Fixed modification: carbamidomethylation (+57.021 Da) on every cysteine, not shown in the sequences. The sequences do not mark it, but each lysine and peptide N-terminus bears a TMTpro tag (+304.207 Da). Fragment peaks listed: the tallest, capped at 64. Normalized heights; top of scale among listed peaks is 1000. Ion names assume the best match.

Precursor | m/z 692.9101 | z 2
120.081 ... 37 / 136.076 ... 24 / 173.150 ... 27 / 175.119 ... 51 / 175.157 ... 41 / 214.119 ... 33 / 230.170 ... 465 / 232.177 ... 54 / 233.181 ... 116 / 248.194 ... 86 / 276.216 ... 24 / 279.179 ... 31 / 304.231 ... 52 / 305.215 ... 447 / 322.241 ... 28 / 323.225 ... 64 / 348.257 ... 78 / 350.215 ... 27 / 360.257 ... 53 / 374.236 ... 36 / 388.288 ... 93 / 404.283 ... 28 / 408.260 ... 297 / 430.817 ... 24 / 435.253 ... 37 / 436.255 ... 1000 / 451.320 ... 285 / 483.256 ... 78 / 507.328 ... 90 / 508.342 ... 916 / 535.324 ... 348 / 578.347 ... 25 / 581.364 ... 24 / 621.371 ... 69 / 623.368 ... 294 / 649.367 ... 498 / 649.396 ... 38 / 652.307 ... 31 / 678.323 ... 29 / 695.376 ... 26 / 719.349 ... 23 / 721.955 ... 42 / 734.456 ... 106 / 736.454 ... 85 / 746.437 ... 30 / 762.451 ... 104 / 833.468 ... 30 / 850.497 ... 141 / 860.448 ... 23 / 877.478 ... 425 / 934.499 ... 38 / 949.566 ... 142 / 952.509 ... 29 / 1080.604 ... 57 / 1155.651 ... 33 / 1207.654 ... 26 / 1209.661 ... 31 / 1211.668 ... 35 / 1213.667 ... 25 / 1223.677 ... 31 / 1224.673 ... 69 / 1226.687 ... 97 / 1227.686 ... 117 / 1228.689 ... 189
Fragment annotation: 451.320 is y1 +K | 508.342 is y2 +G | 623.368 is y3 +D | 736.454 is y4 +I | 850.497 is y5 +N | 949.566 is y6 +V | 436.255 is b1 +M | 535.324 is b2 +V | 649.367 is b3 +N | 762.451 is b4 +I | 877.478 is b5 +D | 934.499 is b6 +G | 833.468 is y5-NH3 | 860.448 is b5-NH3 | 408.260 is a1 | 507.328 is a2 | 621.371 is a3 | 734.456 is a4 | 214.119 is int. VN | 305.215 is cleaved tag
Likeliest peptide: MVNIDGK (prob. 99%)
Modified residues: only the fixed ones | Molecular formula: C48[13C]14H107N11[15N]4O17S | Theoretical neutral mass: 1383.8041 Da | Mass error: +1.1 ppm | Matched intensity: 68% | Cleavages seen: 6 of 6 | Order not fixed by the main ion series: none

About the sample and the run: The sample was prepared from Rattus norvegicus. Sample conditions: material: whole brain. Digest: trypsin. Instrument used: Orbitrap Fusion. Fragmentation used: HCD.